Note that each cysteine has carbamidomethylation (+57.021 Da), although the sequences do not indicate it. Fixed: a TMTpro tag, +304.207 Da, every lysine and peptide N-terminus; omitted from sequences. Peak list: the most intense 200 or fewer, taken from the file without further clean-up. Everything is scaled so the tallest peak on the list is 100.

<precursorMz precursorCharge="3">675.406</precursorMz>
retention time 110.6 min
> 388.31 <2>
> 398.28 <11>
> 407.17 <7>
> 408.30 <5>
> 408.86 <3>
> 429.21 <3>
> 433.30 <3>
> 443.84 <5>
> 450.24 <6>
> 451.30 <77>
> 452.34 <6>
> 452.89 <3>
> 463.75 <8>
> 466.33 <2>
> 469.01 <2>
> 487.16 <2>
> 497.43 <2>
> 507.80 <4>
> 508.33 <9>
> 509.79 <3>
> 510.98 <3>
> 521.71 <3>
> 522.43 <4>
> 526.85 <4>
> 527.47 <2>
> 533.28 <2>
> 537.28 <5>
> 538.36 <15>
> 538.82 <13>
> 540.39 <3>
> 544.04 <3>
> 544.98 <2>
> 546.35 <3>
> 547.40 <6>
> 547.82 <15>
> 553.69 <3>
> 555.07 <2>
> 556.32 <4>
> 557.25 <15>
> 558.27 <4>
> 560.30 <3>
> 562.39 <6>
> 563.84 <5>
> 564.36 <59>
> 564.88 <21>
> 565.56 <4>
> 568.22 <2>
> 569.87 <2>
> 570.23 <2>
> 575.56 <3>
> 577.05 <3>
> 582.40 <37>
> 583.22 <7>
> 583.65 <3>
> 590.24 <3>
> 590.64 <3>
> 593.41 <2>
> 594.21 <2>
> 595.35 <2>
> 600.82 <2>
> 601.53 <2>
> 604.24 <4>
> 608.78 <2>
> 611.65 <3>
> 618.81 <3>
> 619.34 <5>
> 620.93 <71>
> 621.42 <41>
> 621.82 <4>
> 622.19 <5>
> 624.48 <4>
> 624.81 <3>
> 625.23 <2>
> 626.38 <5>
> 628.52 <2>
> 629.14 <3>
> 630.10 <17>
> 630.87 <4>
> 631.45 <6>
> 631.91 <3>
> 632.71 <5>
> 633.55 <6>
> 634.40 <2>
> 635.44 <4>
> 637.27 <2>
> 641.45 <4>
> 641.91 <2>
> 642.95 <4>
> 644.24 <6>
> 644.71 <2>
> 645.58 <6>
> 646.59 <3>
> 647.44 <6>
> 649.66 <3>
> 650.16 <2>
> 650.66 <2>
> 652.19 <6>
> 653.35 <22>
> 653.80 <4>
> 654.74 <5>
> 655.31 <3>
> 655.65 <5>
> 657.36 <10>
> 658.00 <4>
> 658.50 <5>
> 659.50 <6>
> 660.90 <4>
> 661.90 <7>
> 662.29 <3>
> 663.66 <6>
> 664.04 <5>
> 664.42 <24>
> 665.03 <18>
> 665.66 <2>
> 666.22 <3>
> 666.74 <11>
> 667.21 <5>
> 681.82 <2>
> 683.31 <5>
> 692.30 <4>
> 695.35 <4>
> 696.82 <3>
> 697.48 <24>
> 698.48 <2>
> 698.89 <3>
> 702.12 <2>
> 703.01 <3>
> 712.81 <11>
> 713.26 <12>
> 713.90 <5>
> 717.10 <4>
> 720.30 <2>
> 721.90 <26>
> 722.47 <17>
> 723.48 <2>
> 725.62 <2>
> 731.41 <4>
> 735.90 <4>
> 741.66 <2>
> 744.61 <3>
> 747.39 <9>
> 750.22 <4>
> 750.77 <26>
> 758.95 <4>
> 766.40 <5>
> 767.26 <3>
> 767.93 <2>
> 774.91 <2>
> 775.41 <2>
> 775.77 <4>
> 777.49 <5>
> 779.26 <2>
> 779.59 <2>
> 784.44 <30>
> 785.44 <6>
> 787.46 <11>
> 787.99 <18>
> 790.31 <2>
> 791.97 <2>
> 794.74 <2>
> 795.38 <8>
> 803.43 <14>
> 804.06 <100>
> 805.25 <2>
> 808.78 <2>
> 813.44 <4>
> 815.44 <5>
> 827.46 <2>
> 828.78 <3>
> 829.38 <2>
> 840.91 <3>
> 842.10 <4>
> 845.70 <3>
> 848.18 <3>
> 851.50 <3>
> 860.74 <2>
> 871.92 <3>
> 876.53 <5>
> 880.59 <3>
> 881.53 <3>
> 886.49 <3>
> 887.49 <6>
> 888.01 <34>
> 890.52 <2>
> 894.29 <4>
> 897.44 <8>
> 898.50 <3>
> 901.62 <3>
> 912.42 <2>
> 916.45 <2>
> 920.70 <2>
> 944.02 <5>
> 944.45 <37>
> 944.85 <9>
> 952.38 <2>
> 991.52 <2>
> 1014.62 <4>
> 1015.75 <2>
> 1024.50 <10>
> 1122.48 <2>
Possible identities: {"VQVLAAQLLSDMK": 0.90}
Mods: only the fixed ones
Elemental formula: C78[13C]14H160N18[15N]4O25S
Theoretical neutral mass: 2023.1997 Da
Matched intensity: 28%
Backbone bonds with an ion: 8 of 12
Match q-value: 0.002
Protein match: MTOR-associated protein MEAK7 (MEAK7, Q6P9B6)
Position in protein: 162-174
Species: Homo sapiens
Measured neutral mass: 2023.196 Da
Fragment assignments: 451.30 (y1); 582.40 (y2); 784.44 (y4); 897.44 (y5); 747.39 (y11++); 631.45 (b3); 1014.62 (b7); 620.93 (b9++); 664.42 (b10++); 721.90 (b11++); 564.36 (b8++ or y2-H2O); 697.48 (y3 or y10++); 787.46 (b12++ or a5); 452.34 (y1 isotope); 583.22 (y2 isotope); 785.44 (y4 isotope); 898.50 (y5 isotope); 1015.75 (b7 isotope)

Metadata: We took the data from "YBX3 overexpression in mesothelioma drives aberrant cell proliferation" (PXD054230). Taxon: Homo sapiens. Sample details: material: cultured cells; mixed conditions: mesothelioma patient-derived cell lines 7T, 8T, 13T and healthy primary control cells. Enzyme: trypsin. MS instrument: Orbitrap Fusion Lumos | fragmentation: CID. Expect fragment mass errors of up to 0.5 m/z.